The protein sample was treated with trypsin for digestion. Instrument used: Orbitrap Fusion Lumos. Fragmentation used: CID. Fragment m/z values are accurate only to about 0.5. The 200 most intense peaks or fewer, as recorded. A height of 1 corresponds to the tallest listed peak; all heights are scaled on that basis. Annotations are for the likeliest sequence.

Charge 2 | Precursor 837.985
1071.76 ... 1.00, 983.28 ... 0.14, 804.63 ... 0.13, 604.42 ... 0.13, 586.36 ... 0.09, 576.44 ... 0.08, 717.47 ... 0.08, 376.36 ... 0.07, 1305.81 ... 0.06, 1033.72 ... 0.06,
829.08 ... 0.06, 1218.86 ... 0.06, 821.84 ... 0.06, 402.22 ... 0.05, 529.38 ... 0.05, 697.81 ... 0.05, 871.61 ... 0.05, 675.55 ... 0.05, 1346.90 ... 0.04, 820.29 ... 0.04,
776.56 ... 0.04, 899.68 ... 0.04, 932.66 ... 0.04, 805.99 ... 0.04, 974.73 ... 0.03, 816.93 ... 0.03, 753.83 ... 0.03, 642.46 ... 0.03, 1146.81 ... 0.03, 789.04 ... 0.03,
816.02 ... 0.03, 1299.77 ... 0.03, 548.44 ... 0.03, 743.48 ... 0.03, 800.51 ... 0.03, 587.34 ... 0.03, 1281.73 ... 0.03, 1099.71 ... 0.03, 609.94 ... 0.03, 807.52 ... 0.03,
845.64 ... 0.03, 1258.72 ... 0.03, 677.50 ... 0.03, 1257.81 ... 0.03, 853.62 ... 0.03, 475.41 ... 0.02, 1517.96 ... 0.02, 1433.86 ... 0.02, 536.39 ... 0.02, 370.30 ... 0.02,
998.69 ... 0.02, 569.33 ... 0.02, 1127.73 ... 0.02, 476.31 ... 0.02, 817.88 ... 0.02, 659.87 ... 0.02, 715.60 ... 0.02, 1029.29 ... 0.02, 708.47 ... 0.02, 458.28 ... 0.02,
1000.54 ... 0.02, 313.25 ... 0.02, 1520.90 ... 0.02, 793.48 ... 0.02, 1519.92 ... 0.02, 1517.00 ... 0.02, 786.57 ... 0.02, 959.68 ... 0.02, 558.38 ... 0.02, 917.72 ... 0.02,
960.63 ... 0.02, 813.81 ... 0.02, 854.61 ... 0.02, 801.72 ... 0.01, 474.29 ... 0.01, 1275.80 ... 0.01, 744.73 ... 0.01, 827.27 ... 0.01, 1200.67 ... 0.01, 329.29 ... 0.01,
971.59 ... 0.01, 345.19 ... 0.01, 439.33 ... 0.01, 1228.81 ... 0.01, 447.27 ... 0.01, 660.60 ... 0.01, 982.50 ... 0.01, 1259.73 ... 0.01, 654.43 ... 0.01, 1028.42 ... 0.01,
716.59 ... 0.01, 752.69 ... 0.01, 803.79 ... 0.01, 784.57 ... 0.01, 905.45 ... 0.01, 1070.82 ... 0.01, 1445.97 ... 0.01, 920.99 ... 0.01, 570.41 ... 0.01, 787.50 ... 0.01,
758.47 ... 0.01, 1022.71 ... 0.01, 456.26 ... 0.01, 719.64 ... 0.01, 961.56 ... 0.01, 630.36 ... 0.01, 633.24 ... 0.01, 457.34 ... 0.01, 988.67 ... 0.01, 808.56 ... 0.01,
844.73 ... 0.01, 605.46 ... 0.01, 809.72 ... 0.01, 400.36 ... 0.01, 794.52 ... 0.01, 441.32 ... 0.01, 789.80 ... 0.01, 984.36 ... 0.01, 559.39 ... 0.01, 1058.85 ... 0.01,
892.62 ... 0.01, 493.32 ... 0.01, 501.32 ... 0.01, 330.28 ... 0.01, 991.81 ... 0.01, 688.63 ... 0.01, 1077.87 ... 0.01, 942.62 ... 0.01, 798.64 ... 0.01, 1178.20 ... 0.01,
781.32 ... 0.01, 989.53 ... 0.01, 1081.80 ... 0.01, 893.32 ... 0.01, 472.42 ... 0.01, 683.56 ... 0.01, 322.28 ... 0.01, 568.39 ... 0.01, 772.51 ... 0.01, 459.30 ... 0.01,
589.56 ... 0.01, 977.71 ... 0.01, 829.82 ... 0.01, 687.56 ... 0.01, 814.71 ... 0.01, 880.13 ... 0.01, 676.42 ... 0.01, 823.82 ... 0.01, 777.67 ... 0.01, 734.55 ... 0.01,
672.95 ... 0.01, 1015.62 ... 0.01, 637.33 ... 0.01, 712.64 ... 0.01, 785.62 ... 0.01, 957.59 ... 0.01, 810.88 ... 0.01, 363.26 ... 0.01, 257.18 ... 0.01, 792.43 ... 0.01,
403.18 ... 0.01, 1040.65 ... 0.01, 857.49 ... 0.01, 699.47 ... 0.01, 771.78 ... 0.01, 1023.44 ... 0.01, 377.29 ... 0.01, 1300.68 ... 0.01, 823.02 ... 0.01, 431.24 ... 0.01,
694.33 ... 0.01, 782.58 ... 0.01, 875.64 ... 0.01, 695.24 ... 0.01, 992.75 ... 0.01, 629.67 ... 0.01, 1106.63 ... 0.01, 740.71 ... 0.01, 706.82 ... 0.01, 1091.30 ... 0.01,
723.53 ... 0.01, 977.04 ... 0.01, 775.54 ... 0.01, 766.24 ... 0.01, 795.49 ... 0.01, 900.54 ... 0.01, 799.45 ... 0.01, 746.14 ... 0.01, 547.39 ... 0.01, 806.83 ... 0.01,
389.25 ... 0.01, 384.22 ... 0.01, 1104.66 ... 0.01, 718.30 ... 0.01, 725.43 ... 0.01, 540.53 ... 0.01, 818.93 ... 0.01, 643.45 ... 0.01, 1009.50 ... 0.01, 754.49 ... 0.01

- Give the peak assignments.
  y1 376.36; y2 475.41; y3 576.44; y4 675.55; y5 804.63; y7 974.73; y8 1071.76; y8²⁺ 536.39; y9 1218.86; y9²⁺ 609.94; y10 1305.81; y11 1433.86; y11²⁺ 717.47; b3 370.30; b5 604.42; b8 871.61; b10 1099.71; b12 1299.77; y6-H2O 899.68; b5-H2O 586.36; b8-H2O 853.62; b12-H2O 1281.73; precursor-H2O²⁺ 829.08; y1 iso1 377.29; b5 iso1 605.46; y4 iso1 676.42; b8-H2O iso1 854.61; y6-H2O iso1 900.54; b12 iso1 1300.68

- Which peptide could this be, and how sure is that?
  * LQQSFPGIEVTVK(tmt) [very strong, 99%]